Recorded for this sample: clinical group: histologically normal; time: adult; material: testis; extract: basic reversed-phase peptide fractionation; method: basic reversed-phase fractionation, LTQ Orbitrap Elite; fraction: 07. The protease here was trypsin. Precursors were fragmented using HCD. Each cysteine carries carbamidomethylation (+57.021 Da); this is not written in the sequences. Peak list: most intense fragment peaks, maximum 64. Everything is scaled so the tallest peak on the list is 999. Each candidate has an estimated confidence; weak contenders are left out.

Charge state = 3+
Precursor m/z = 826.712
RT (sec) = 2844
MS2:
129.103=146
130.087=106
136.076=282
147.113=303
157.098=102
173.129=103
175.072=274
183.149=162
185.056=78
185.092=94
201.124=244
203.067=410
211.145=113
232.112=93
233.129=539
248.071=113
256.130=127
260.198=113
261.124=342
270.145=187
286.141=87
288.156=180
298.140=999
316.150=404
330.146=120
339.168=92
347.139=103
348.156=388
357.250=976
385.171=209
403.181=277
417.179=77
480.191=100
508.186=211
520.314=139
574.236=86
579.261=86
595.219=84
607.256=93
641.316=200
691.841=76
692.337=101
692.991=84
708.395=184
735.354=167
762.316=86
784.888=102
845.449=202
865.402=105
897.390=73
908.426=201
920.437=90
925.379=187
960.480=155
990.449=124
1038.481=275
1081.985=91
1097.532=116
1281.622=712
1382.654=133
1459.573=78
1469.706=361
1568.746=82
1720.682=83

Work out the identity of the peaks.
147.11 (y1 +K), 260.20 (y2 +L), 357.25 (y3 +P), 520.31 (y4 +Y), 708.40 (y6 +ST), 845.45 (y7 +H), 960.48 (y8 +D), 1097.53 (y9 +H), 1281.62 (y11 +PS), 641.32 (y11^2), 691.84 (y12^2 +T), 1469.71 (y13 +S), 735.35 (y13^2), 784.89 (y14^2 +V), 908.43 (y16^2 +SC), 1038.48 (y18^2 +PY), 1081.99 (y19^2 +S), 203.07 (b2 +DS), 316.15 (b3 +L), 403.18 (b4 +S), 129.10 (y1-H2O), 130.09 (y1-NH3), 185.06 (b2-H2O), 298.14 (b3-H2O), 385.17 (b4-H2O), 175.07 (a2), 288.16 (a3), 157.10 (int. SP-CO), 173.13 (int. SL-CO), 183.15 (int. PL-CO), 185.09 (int. SP), 201.12 (int. SL), 211.15 (int. PL), 233.13 (int. PY-CO), 248.07 (int. SC), 261.12 (int. PY), 286.14 (int. STP), 330.15 (int. SPY-H2O), 347.14 (int. SCV), 348.16 (int. SPY), 508.19 (int. PYSC), 574.24 (int. PSHDH), 607.26 (int. PYSCV), 136.08 (imm(Y)), 692.34 (y12^2 isotope)

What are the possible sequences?
DSLSPYSCVSTPSHDHSTYPLK
Confidence in the match: 0.99

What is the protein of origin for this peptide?
Heat shock factor protein 5 (HSF5, Q4G112), residues 198 to 219.

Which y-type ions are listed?
y1, y2, y3, y4, y6, y7, y8, y9, y11, y12, y13, y14, y16, y18 and y19.